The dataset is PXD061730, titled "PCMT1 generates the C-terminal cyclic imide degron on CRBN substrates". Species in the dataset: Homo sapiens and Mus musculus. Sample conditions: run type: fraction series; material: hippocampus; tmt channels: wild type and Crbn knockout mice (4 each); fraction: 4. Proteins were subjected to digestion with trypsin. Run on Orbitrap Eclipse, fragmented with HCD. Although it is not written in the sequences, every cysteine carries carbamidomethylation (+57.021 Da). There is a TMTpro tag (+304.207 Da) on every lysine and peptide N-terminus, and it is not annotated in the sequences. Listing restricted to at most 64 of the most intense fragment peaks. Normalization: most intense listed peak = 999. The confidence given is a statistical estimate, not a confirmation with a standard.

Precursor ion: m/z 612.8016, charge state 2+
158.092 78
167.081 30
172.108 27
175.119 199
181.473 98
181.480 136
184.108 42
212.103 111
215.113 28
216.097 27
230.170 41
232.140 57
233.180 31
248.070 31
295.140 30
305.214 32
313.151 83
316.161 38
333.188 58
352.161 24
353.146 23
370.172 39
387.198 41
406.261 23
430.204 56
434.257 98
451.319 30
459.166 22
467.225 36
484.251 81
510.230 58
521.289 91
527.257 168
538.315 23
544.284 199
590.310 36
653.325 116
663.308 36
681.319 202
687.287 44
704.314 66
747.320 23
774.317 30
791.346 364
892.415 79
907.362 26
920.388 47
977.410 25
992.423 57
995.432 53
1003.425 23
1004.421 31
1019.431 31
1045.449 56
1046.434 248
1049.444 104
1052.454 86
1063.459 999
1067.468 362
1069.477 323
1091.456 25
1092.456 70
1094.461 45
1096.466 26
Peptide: ESCPNTGR
Chance of being right: 0.99
Not ruled out: -
Precursor mass error: -0.2 ppm; Backbone bonds with an ion: 6 of 7; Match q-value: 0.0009
Labelled peaks:
m/z 175.119: y1
m/z 232.140: y2
m/z 333.188: y3
m/z 544.284: y5
m/z 704.314: y6
m/z 791.346: y7
m/z 434.257: b1
m/z 521.289: b2
m/z 681.319: b3
m/z 892.415: b5
m/z 158.092: y1-NH3
m/z 215.113: y2-NH3
m/z 316.161: y3-NH3
m/z 430.204: y4-NH3
m/z 527.257: y5-NH3
m/z 687.287: y6-NH3
m/z 774.317: y7-NH3
m/z 663.308: b3-H2O
m/z 406.261: a1
m/z 653.325: a3
m/z 295.140: PNT-H2O internal
m/z 313.151: PNT internal
m/z 370.172: PNTG internal
m/z 459.166: SCPN internal
m/z 305.214: intact tag